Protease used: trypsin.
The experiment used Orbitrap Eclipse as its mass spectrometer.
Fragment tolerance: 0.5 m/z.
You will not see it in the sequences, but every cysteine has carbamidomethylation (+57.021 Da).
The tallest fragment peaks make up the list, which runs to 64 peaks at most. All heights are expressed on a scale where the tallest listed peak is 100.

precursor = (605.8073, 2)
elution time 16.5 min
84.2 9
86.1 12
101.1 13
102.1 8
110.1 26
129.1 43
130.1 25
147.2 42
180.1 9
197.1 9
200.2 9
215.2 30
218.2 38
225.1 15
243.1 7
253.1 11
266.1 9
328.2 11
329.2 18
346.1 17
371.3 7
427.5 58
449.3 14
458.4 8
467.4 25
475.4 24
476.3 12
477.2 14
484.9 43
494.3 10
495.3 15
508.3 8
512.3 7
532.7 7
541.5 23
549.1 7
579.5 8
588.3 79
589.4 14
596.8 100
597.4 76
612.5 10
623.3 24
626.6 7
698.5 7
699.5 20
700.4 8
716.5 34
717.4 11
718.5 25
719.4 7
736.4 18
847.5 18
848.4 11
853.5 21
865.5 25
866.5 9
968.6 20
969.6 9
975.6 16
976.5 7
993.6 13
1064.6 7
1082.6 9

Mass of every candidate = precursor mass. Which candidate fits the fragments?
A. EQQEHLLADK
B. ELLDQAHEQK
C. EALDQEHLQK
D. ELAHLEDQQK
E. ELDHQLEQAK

Best fit: E
b and y ion matches: 6 for A, 8 for B, 5 for C, 8 for D and 19 for E.

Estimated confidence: firm
Identified fragments:
m/z 86.1: immonium L/I
m/z 110.1: immonium H
m/z 129.1: y1-H2O
m/z 147.2: y1
m/z 200.2: y2-H2O
m/z 215.2: a2
m/z 218.2: y2
m/z 225.1: b2-H2O
m/z 243.1: b2
m/z 328.2: y3-H2O
m/z 329.2: y3-NH3
m/z 427.5: y7++
m/z 475.4: y4
m/z 477.2: b4-H2O
m/z 484.9: y8++
m/z 495.3: b4
m/z 541.5: y9++
m/z 588.3: y5
m/z 589.4: y5 iso1
m/z 596.8: precursor-H2O++
m/z 623.3: b5
m/z 698.5: y6-H2O
m/z 716.5: y6
m/z 717.4: y6 iso1
m/z 718.5: b6-H2O
m/z 736.4: b6
m/z 847.5: b7-H2O
m/z 853.5: y7
m/z 865.5: b7
m/z 866.5: b7 iso1
m/z 968.6: y8
m/z 969.6: y8 iso1
m/z 975.6: b8-H2O
m/z 993.6: b8